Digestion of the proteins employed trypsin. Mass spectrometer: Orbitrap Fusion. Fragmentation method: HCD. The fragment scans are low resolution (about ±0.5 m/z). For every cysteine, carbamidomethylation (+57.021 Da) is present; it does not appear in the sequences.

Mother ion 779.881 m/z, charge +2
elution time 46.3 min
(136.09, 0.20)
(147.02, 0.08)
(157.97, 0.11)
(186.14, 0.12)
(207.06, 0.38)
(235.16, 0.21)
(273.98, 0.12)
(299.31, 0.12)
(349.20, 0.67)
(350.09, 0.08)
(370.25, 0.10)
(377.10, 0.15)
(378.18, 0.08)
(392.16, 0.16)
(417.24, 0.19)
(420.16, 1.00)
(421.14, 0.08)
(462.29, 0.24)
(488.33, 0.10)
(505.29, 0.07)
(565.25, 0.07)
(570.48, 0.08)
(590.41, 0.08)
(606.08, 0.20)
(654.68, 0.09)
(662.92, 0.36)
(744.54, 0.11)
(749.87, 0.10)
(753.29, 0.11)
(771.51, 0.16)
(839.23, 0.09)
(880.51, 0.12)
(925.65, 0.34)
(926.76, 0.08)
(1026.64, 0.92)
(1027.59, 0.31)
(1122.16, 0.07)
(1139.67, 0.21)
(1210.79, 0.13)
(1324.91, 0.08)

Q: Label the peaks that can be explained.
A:
147.02 y1
462.29 y3
590.41 y4
753.29 y5
925.65 y7
1026.64 y8
1139.67 y9
570.48 y9²⁺
1210.79 y10
606.08 y10²⁺
1324.91 y11
662.92 y11²⁺
744.54 y12²⁺
235.16 b2
349.20 b3
420.16 b4
207.06 a2
392.16 a4
505.29 a5
136.09 Y immonium
350.09 b3 13C
421.14 b4 13C
926.76 y7 13C
1027.59 y8 13C

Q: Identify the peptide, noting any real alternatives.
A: AYNAITGDYKWEK
Match confidence: confident, 99%

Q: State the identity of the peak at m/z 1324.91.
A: The ion y11 accounts for m/z 1324.91: the last 11 residues (NAITGDYKWEK), charge 1+.

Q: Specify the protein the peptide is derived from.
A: Methanol dehydrogenase, alpha subunit (mxaF, A0A1P8QPB7), residues 484 to 496; the same sequence is also encoded elsewhere (other genes: 1).

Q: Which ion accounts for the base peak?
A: The identity of the m/z 420.16 peak is b4: the first 4 residues (AYNA), charge 1+.